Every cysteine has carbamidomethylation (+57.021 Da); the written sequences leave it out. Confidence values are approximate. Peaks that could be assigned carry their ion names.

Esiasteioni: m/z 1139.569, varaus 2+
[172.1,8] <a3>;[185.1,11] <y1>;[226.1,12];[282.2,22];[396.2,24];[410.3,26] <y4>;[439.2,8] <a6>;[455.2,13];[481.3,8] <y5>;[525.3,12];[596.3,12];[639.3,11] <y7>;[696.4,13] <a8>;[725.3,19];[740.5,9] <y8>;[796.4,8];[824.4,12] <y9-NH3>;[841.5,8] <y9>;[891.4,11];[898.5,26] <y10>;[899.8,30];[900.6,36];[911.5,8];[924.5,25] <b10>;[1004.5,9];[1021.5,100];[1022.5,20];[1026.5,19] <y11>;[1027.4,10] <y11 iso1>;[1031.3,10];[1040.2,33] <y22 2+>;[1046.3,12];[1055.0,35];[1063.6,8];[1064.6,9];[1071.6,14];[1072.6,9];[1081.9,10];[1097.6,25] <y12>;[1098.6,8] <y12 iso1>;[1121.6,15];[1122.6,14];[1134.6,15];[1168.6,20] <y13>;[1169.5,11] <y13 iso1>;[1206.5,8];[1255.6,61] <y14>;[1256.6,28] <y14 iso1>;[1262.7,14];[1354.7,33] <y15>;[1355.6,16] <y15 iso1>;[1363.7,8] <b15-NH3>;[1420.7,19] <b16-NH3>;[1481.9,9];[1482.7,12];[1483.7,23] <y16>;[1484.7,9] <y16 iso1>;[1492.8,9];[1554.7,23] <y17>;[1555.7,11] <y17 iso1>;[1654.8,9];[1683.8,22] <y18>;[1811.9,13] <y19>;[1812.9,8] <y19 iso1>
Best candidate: AGAPGIQEAEVSAAQGTTGTAPGAR[+10.0083]
ID confidence: 0.99
Mods: a heavy SILAC label on R25
Backbone bonds with an ion: 17 of 24
Protein: Coiled-coil domain-containing protein 8 (CCDC8, Q9H0W5)
Precursor neutral mass: 2277.123 Da
Residues the ladder does not order: A1-A3, P4-I6, G19-T20, P22-A24

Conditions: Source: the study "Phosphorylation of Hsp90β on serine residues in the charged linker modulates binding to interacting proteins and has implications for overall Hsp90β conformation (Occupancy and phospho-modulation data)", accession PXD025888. Organism(s): Homo sapiens. Instrument: Orbitrap Fusion. Fragments were measured at unit resolution, so match them within 0.5 m/z.